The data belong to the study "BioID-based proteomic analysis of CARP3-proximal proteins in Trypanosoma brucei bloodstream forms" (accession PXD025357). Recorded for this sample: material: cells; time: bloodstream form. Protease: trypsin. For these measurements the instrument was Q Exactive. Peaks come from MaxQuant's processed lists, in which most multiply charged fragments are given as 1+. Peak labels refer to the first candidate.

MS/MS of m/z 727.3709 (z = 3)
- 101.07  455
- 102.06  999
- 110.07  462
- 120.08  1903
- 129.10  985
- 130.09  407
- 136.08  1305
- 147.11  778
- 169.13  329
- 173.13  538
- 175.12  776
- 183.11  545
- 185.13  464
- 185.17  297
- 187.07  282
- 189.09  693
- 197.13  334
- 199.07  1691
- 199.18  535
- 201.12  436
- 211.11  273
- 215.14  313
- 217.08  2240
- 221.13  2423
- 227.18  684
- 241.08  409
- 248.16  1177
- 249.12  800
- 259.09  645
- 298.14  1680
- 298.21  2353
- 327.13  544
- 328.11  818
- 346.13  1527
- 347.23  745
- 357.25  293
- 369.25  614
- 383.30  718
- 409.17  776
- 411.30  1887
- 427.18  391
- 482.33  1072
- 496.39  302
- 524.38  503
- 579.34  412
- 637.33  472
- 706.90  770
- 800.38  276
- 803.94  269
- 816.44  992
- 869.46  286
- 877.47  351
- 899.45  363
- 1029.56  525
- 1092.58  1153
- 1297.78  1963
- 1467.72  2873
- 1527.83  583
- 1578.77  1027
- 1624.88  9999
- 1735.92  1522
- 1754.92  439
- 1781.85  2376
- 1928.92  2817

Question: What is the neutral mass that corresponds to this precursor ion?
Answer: 2179.091 Da, i.e. (m/z − 1.00728) × 3.

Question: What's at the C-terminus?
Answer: K (lysine).

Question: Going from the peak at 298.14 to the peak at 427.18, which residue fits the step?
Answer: Observed difference: 129.04. Matching residue: glutamate (E). Residue mass: 129.04.

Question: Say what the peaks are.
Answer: Imm-Q 101.07; Imm-E 102.06; y(1)-H2O 129.10; y(1)-NH3 130.09; y(1) 147.11; a(2) 183.11; b(2) 211.11; y(4)-NH3^2+ 215.14; y(2) 248.16; b(3) 298.14; int PDD 328.11; int SEE 346.13; y(3) 347.23; b(4)-H2O 409.17; b(4) 427.18; y(13)^2+ 706.90; y(15)-H2O^2+ 803.94; y(16)^2+ 877.47; y(12) 1297.78; y(14) 1527.83; y(15) 1624.88; y(16)-H2O 1735.92

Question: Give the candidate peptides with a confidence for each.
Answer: (pyro)-QVSEEPDDGPVDKIEIVVTK
P(correct): 99%
Other possibilities: none in contention

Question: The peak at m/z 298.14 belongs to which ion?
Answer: Peak m/z 298.14 -> b(3): the first 3 residues (QVS), charge 1+.

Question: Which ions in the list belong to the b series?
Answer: b2, b3 and b4.

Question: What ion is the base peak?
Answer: The peak at m/z 1624.88 comes from y(15), that is, the last 15 residues (PDDGPVDKIEIVVTK), charge 1+.

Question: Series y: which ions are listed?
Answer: y1, y2, y3, y12, y13, y14, y15 and y16.